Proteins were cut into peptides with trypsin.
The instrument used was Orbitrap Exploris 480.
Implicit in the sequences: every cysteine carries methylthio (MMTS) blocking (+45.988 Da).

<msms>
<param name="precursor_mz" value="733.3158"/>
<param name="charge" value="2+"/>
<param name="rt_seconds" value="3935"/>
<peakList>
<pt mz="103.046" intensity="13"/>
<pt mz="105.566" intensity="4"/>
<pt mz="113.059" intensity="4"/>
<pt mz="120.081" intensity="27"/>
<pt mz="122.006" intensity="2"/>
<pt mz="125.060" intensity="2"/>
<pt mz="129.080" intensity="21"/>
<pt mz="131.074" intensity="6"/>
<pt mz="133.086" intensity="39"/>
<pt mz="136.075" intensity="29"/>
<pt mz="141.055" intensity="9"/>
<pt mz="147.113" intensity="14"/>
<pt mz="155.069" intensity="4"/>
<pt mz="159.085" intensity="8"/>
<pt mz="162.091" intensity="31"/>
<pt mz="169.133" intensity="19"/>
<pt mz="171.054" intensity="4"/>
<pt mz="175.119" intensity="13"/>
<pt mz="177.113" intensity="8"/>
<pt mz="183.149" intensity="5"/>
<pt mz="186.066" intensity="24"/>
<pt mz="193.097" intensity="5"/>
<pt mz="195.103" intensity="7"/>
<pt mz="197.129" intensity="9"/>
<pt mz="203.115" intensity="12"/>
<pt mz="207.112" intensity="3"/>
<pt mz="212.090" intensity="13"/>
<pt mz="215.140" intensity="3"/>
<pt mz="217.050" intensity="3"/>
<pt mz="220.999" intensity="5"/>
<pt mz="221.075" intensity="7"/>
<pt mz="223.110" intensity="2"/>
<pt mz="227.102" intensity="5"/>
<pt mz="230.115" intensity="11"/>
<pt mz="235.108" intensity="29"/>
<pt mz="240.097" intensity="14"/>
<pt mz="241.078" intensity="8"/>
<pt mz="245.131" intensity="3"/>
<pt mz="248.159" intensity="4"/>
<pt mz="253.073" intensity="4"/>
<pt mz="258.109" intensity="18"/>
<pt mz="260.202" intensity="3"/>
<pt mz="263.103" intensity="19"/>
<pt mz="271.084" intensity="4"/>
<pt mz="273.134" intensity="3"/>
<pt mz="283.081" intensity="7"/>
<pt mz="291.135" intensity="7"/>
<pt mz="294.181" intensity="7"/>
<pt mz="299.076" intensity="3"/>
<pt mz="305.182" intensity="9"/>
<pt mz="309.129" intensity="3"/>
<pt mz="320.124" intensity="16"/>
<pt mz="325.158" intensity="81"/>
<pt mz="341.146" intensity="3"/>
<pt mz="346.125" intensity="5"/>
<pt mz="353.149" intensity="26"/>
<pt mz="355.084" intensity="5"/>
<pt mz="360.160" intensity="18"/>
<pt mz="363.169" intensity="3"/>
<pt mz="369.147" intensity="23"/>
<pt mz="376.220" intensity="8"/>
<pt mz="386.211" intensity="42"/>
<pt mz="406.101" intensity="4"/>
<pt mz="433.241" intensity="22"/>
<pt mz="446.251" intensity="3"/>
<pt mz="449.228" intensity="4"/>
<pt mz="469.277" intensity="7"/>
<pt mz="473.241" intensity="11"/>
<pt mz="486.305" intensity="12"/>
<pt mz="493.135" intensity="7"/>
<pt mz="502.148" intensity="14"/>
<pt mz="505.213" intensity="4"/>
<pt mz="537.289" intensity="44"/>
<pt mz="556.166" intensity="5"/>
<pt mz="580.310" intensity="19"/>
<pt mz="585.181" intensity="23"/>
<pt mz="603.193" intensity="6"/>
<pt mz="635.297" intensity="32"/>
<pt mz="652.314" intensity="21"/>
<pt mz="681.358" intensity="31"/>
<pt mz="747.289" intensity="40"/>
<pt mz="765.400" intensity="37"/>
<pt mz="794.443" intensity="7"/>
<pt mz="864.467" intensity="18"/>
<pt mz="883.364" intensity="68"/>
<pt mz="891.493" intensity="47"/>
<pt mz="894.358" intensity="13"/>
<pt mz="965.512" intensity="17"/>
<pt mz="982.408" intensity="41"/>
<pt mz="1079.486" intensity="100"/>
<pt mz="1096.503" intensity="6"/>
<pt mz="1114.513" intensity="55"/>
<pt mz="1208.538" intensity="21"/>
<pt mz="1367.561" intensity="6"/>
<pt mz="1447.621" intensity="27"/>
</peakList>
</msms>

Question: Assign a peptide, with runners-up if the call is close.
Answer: QEEPVCVCPTLR
Probability correct: 0.95

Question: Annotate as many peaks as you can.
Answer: 175.119 -> y1, 230.115 -> a2, 240.097 -> b2-H2O, 241.078 -> b2-NH3, 258.109 -> b2, 346.125 -> internal PVC, 369.147 -> b3-H2O, 469.277 -> y4-NH3, 486.305 -> y4, 635.297 -> y5, 883.364 -> y7, 1079.486 -> y9, 1208.538 -> y10

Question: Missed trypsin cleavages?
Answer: There are none.

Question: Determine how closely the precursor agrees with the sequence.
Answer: The mass error is -4.3 ppm, as the calculated m/z is 733.3190.

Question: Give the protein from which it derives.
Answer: 2S seed storage protein 2 (AT2S2, P15458), residues 108 to 119; number of other genes with the same peptide: 4.

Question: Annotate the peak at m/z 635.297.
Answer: The peak at m/z 635.297 is y5: the last 5 residues (CPTLR), charge 1+.